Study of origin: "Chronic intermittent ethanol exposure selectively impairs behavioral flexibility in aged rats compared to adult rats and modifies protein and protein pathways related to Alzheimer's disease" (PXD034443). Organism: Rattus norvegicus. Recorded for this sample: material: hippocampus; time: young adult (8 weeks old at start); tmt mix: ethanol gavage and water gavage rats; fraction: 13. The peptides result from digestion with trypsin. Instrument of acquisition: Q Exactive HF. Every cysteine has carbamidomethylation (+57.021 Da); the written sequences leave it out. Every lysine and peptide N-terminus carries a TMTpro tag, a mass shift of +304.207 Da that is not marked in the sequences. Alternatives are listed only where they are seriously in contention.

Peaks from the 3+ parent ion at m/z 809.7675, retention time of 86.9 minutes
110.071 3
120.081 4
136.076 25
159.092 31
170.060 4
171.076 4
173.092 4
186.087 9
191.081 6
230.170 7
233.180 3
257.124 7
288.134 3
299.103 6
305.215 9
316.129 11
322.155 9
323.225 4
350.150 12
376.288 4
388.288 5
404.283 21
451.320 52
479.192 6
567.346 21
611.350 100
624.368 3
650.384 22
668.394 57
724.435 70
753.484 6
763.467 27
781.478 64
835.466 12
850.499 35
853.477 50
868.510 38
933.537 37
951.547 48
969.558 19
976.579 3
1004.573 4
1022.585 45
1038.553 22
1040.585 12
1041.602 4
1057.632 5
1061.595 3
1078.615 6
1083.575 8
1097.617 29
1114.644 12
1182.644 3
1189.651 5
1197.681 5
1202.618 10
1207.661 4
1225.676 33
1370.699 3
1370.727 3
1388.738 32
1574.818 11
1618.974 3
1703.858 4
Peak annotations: 451.32 y1 +K; 611.35 y2 +C; 724.44 y3 +L; 853.48 y4 +E; 1202.62 y6 +YW; 404.28 b1 +V; 567.35 b2 +Y; 668.39 b3 +T; 781.48 b4 +L; 868.51 b5 +S; 969.56 b6 +T; 1040.59 b7 +A; 1097.62 b8 +G; 1225.68 b9 +Q; 1388.74 b10 +Y; 1574.82 b11 +W; 1703.86 b12 +E; 835.47 y4-H2O; 650.38 b3-H2O; 763.47 b4-H2O; 850.50 b5-H2O; 951.55 b6-H2O; 1022.59 b7-H2O; 1207.66 b9-H2O; 1370.73 b10-H2O; 376.29 a1; 753.48 a4; 1197.68 a9; 173.09 TA internal; 186.09 GQ internal; 257.12 AGQ internal; 288.13 WE-CO internal; 316.13 WE internal; 322.16 YW-CO internal; 350.15 YW internal; 479.19 YWE internal; 136.08 imm Y; 159.09 imm W; 305.22 whole tag
Ranked matches:
1. VYTLSTAGQYWELCK - 99%
Mods: only the fixed ones
Precursor error: +0.2 ppm
Bonds covered: 14 of 14
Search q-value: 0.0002
Source protein: Tectonin beta-propeller repeat-containing protein 1 (Tecpr1, Q3ZBA0)
Residues: 15-29
Residues whose order the peaks leave open: none